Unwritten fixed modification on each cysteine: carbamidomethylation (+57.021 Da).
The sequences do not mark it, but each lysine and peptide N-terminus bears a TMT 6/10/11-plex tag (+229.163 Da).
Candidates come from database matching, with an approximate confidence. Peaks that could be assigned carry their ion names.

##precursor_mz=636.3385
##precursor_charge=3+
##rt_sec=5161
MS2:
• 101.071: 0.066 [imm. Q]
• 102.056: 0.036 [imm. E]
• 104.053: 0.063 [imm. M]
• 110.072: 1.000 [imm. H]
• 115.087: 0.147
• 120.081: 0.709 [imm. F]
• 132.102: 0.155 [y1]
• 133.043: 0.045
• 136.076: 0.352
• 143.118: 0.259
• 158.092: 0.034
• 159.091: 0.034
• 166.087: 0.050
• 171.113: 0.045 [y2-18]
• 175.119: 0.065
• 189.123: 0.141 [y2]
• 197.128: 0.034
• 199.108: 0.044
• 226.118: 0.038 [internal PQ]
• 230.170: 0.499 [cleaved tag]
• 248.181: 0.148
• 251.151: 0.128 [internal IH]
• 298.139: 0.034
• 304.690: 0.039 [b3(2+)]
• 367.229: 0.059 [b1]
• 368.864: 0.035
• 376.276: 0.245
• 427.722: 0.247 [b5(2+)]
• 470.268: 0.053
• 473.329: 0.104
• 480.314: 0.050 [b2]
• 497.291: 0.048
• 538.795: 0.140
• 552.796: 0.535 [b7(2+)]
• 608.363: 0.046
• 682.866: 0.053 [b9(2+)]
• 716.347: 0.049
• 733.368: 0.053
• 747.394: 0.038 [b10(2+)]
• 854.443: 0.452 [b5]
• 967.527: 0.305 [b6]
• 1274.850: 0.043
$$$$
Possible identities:
  HLQMDIHIFEPQGI | 0.99
Modifications: only the fixed ones; Theoretical neutral mass: 1905.9974 Da; Error: -2.0 ppm; Matched intensity: 69%; Cleavages seen: 10 of 13; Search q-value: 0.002; Observed mass: 1905.994 Da; Peptide ends: one end was not made by the enzyme; Order not fixed by the main ion series: M4-D5, I8-F9, P11-Q12

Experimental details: The sample is from Felis catus. Experimental condition: material: serum. Proteolytic enzyme: trypsin. Instrument = Q Exactive.